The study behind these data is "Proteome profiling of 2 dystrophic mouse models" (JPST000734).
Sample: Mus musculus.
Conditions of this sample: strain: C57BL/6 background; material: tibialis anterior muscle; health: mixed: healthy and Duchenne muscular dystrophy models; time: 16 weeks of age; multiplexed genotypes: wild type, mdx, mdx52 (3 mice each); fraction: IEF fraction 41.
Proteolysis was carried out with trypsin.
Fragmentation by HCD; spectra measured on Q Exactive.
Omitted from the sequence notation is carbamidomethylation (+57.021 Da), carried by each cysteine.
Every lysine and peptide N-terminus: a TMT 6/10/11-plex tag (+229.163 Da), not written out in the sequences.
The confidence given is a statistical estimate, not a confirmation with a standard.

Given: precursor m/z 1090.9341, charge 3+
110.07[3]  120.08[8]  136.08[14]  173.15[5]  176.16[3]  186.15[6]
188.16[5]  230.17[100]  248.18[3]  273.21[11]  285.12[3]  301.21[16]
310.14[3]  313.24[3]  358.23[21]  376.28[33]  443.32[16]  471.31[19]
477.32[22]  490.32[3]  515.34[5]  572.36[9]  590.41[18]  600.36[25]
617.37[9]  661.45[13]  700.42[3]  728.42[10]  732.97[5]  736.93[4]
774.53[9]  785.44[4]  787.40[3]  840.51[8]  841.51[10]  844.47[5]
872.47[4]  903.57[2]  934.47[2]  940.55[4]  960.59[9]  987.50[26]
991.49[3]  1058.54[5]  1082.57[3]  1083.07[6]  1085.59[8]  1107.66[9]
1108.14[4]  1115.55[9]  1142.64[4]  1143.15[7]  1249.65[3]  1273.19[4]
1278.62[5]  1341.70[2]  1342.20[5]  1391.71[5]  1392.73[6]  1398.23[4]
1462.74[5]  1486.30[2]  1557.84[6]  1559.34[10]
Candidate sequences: {"AGLEQGSDAGYLAESQKFGELALTK": 0.99}
Mods: only the fixed ones; Molecular formula: C137[13C]12H239N32[15N]3O46; Mass error: +1.6 ppm; Matched intensity: 77%; Cleavages seen: 23 of 24; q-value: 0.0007; Source protein: Trifunctional enzyme subunit alpha, mitochondrial (Hadha, Q8BMS1); Species: Mus musculus; Neutral mass: 3269.780 Da; Residues the ladder does not order: S15-Q16
Ion assignments: 376.28 is y1 +K, 477.32 is y2 +T, 590.41 is y3 +L, 661.45 is y4 +A, 774.53 is y5 +L, 903.57 is y6 +E, 960.59 is y7 +G, 1107.66 is y8 +F, 732.97 is y9++ +K, 840.51 is y11++ +SQ, 940.55 is y13++ +AE, 301.21 is b1 +A, 358.23 is b2 +G, 471.31 is b3 +L, 600.36 is b4 +E, 728.42 is b5 +Q, 785.44 is b6 +G, 872.47 is b7 +S, 987.50 is b8 +D, 1058.54 is b9 +A, 1115.55 is b10 +G, 1278.62 is b11 +Y, 1391.71 is b12 +L, 1462.74 is b13 +A, 1082.57 is b17++, 273.21 is a1, 443.32 is a3, 572.36 is a4, 700.42 is a5, 844.47 is a7, 120.08 is immonium F, 136.08 is immonium Y, 230.17 is whole tag, 1083.07 is b17++ M+1